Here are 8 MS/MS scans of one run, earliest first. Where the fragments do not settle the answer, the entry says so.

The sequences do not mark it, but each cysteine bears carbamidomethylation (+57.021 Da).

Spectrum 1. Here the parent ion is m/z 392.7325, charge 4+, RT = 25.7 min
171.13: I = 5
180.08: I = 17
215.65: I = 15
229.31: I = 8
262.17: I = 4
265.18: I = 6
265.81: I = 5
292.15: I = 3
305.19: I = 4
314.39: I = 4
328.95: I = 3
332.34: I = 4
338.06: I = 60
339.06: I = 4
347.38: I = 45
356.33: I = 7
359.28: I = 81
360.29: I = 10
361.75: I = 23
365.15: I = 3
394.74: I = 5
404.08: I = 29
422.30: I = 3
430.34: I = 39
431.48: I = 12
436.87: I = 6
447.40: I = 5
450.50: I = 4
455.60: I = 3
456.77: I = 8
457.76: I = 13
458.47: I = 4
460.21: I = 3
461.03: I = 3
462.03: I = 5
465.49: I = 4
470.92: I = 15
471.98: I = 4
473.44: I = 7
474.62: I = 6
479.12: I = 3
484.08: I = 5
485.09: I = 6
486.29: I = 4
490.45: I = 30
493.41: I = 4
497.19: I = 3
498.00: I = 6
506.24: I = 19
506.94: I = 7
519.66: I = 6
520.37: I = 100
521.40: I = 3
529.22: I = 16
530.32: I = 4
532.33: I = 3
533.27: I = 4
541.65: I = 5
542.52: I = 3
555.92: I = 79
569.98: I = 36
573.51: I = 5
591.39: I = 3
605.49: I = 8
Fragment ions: y3²⁺ or b2-NH3 at 180.08 | y4²⁺ at 215.65 | y2 at 262.17 | b11³⁺ at 347.38 | y3 at 359.28 | y3 isotope at 360.29 | b13³⁺ at 404.08 | y4 at 430.34 | y4 isotope at 431.48 | b10²⁺ at 470.92 | b11²⁺ at 520.37 | y5 at 529.22 | y5 isotope at 530.32 | b12²⁺ at 569.98 | b6 at 573.51 | b13²⁺ at 605.49
Peptide call: VPAAPHKAPAVVAPSR
Conf.: near certain
Also possible: n/a
Error: +0.9 ppm | Share of listed intensity explained: 51% | Observed mass: 1566.901 Da

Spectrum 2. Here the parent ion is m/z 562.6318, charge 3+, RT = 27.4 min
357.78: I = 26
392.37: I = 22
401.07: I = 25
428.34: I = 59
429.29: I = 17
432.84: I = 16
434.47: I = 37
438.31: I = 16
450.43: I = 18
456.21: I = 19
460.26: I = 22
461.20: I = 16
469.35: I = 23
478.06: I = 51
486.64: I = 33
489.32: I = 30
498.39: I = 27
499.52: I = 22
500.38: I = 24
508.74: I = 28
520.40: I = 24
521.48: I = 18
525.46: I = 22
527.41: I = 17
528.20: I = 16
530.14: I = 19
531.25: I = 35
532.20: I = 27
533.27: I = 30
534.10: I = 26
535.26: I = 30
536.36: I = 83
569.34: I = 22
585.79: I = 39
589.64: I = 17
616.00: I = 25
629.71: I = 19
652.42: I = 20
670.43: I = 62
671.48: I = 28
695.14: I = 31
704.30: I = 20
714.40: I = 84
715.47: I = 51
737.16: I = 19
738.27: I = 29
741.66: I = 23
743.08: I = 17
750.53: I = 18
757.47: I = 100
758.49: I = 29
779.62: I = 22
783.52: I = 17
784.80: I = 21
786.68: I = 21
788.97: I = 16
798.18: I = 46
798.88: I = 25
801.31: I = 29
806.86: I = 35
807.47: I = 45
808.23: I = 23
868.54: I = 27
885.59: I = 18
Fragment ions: b7²⁺ or y7²⁺ at 357.78 | y11²⁺ or b11²⁺ at 486.64 | b6-H2O at 536.36 | y7 or b7 at 714.40 | y8 at 801.31 | b10 at 885.59
Peptide call: LAGKLACGGGSRPAGASR
Conf.: toss-up
Also possible: n/a
Observed mass: 1684.874 Da

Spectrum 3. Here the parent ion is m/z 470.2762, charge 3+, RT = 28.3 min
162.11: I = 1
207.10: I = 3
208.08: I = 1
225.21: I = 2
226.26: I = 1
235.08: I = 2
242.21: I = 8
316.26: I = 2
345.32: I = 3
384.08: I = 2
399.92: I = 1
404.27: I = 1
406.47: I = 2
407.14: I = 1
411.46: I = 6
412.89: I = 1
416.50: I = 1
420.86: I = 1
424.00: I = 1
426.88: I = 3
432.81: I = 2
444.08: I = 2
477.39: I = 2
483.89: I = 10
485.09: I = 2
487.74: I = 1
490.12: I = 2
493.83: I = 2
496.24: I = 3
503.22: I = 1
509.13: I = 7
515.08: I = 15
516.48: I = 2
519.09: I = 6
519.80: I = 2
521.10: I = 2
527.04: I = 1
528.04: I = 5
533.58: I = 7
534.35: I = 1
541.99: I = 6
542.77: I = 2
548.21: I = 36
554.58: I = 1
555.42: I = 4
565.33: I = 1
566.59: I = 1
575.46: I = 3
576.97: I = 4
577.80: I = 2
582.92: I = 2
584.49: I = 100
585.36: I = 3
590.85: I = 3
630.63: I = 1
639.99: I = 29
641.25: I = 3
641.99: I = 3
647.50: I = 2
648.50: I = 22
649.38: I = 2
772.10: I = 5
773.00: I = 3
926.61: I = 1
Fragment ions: b2-NH3 at 225.21 | b2 at 242.21 | y3 at 345.32 | y9²⁺ at 528.04 | y5 at 555.42 | y10²⁺ at 584.49 | y11²⁺ at 648.50
Peptide call: IQLQQDKPLPTK
Conf.: near certain
Also possible: n/a
Error: -1.3 ppm | Share of listed intensity explained: 40% | Observed mass: 1407.807 Da

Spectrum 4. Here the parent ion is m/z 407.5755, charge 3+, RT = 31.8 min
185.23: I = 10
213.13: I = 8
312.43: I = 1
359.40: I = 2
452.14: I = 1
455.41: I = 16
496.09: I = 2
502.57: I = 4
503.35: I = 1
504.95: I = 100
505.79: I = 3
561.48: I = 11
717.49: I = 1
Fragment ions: a2 at 185.23 | b2 at 213.13 | y7²⁺ at 455.41 | y8²⁺ at 504.95 | y9²⁺ at 561.48
Peptide call: VLVIQNEHIR
Conf.: very likely
Also possible: n/a
Error: +0.8 ppm | Share of listed intensity explained: 90% | Observed mass: 1219.705 Da

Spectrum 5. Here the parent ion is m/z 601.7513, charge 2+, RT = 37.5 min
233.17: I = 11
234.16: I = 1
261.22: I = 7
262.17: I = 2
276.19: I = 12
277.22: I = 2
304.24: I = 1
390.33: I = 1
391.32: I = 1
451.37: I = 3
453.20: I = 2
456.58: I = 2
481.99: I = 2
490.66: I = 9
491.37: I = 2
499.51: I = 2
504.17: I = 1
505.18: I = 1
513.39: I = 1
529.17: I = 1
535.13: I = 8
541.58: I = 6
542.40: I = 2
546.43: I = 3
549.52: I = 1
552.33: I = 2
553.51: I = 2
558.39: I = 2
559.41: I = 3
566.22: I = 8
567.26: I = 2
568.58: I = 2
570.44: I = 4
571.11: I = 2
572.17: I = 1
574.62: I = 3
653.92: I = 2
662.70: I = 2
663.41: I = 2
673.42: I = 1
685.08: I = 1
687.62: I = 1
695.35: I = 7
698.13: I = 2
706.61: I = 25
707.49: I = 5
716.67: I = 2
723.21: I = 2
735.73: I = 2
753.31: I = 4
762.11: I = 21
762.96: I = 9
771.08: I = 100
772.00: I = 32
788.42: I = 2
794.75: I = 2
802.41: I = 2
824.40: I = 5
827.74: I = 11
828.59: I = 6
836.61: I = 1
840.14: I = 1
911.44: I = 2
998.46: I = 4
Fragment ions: y3 at 451.37 | y8-H2O²⁺ at 490.66 | y4 at 566.22 | y4 isotope at 567.26 | y5 at 695.35 | y6 at 824.40 | y7 at 911.44 | y8 at 998.46
Peptide call: GFSSEEDFER
Conf.: very likely
Also possible: n/a
Error: -0.6 ppm | Share of listed intensity explained: 10% | Observed mass: 1201.488 Da

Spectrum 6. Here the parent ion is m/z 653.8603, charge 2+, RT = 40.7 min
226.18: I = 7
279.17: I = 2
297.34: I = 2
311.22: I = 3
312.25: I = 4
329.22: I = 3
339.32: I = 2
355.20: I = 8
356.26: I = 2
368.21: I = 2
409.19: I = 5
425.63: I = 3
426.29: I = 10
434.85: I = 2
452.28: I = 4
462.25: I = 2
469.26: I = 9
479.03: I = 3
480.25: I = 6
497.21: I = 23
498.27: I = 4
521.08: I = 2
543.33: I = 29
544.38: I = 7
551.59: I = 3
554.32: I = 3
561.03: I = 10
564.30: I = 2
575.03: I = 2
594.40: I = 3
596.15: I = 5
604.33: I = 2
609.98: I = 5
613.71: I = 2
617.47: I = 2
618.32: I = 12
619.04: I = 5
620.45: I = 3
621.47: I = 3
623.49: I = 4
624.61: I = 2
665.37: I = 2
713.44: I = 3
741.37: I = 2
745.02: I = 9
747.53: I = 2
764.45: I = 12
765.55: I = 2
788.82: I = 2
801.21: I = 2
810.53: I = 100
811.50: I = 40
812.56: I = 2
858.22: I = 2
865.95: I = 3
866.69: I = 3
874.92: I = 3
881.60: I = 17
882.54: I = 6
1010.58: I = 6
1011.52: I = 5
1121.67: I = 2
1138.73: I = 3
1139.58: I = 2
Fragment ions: b3-H2O at 279.17 | b4-NH3 at 409.19 | b4 at 426.29 | a5 at 469.26 | b5-NH3 at 480.25 | b5 at 497.21 | b5 isotope at 498.27 | y5 at 543.33 | y5 isotope at 544.38 | y11-H2O²⁺ at 561.03 | b6 at 594.40 | y12²⁺ at 618.32 | b7 at 665.37 | y7 at 713.44 | b8 at 764.45 | b8 isotope at 765.55 | y8 at 810.53 | y8 isotope at 811.50 | y9 at 881.60 | y9 isotope at 882.54 | y10 at 1010.58 | y10 isotope at 1011.52 | y11-NH3 at 1121.67 | y11 at 1138.73 | y11 isotope at 1139.58
Peptide call: APQEAPAVPALSR
Conf.: near certain
Also possible: n/a
Error: +1.5 ppm | Share of listed intensity explained: 72% | Observed mass: 1305.706 Da

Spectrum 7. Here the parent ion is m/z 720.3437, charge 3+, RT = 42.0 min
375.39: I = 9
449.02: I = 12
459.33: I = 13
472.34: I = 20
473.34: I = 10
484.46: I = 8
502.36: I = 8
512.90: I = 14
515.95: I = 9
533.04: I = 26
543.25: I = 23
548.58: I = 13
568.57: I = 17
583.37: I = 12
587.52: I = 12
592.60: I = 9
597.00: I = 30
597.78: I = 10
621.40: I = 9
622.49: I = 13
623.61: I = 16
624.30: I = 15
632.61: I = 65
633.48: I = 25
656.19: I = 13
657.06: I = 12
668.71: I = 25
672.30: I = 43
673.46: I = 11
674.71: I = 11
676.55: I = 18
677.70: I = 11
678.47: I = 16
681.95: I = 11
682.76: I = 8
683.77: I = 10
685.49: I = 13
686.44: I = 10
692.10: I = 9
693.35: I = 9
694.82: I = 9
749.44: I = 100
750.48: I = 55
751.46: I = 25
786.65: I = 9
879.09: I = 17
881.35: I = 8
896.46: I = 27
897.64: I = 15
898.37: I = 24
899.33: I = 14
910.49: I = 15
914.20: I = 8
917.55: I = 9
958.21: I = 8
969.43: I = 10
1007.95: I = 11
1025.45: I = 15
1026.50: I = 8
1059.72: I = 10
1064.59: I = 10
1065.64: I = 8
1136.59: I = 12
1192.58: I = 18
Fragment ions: y7²⁺ at 375.39 | b8²⁺ at 459.33 | y9²⁺ at 484.46 | y10²⁺ at 512.90 | b9²⁺ at 533.04 | y11²⁺ at 548.58 | b10²⁺ at 568.57 | b11²⁺ at 597.00 | b12²⁺ at 632.61 | y7 at 749.44 | y7 isotope at 750.48 | y8 at 896.46 | y8 isotope at 897.64 | b17²⁺ at 914.20 | b8 at 917.55 | b9 at 1064.59 | b9 isotope at 1065.64 | b11 at 1192.58
Peptide call: YNTRPDAVFAGAM(+15.99)PTM(+15.99)ASVK
Conf.: very likely
Also possible: n/a
Error: -4.4 ppm | Share of listed intensity explained: 41% | Observed mass: 2158.009 Da

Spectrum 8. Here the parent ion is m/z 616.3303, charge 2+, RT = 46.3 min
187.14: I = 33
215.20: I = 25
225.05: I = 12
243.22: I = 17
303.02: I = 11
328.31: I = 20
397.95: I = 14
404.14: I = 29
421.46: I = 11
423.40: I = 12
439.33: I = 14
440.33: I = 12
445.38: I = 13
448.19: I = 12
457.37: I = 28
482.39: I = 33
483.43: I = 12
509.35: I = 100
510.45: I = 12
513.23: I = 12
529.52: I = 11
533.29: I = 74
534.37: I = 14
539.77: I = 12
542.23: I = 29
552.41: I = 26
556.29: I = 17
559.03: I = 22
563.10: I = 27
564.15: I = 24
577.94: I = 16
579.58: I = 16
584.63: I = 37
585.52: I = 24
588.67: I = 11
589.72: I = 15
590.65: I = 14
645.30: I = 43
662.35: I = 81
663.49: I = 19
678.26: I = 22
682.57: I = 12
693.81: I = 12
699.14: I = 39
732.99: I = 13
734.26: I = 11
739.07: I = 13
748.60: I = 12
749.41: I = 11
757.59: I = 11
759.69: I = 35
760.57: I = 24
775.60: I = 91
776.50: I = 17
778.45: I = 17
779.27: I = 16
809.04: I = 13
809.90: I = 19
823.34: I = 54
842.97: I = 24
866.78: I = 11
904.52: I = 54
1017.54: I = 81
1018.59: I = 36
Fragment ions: a2 at 187.14 | b2 at 215.20 | y2 at 303.02 | b3 at 328.31 | y3 at 404.14 | b4-H2O at 439.33 | b4 at 457.37 | y8²⁺ at 509.35 | y4 at 533.29 | y4 isotope at 534.37 | b5-H2O at 552.41 | y5 at 662.35 | y5 isotope at 663.49 | y6 at 775.60 | y6 isotope at 776.50 | y7 at 904.52 | y8 at 1017.54 | y8 isotope at 1018.59
Peptide call: TILELEETQR
Conf.: near certain
Also possible: n/a
Error: +0.4 ppm | Share of listed intensity explained: 47% | Observed mass: 1230.646 Da

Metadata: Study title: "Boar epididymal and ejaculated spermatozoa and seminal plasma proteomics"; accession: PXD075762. Species: Sus scrofa domesticus. Experimental condition: strain: Pietrain; material: ejaculated spermatozoa; health: mature fertile; fraction: gel band 3; extract: SDS extraction, SDS-PAGE in-gel tryptic digest. The peptides come from proteins digested with trypsin. Run on LTQ Orbitrap Velos, fragmented with CID. Fragment m/z values are accurate only to about 0.5.